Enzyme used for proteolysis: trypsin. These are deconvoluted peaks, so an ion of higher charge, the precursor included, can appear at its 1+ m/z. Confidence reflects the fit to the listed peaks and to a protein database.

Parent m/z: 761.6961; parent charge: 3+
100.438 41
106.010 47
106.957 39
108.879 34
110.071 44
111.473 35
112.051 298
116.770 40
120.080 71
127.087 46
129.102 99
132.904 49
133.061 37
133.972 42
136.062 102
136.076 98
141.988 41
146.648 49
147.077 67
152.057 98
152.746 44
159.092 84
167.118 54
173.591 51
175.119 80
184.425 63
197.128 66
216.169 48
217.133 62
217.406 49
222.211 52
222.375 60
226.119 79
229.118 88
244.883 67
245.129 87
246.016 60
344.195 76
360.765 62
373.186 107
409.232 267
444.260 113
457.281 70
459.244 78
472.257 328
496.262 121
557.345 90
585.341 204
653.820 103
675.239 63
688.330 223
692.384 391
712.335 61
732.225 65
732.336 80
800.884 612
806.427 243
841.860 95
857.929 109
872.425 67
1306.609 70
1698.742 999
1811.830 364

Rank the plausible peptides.
AGPFVLPQS(ph)PGSMQNPVSPHR
Confidence: 95%
Alternatives: n/a

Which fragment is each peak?
175.119 is y1 +R; 409.232 is y3 +PH; 496.262 is y4 +S; 692.384 is y6 +PV; 806.427 is y7 +N; 653.820 is y12^2+; 1698.742 is y15 +PQS(ph); 1811.830 is y16 +L; 226.119 is b3 +AGP; 373.186 is b4 +F; 472.257 is b5 +V; 585.341 is b6 +L; 688.330 is y13-H3PO4^2+; 800.884 is y15-H3PO4^2+; 444.260 is a5; 557.345 is a6; 197.128 is int(PV); 217.133 is int(PF-CO); 245.129 is int(PF); 344.195 is int(PFV); 457.281 is int(PFVL); 110.071 is H immonium; 120.080 is F immonium

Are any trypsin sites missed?
No site was missed.

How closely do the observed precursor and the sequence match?
Computed m/z 761.6962, giving -0.1 ppm error.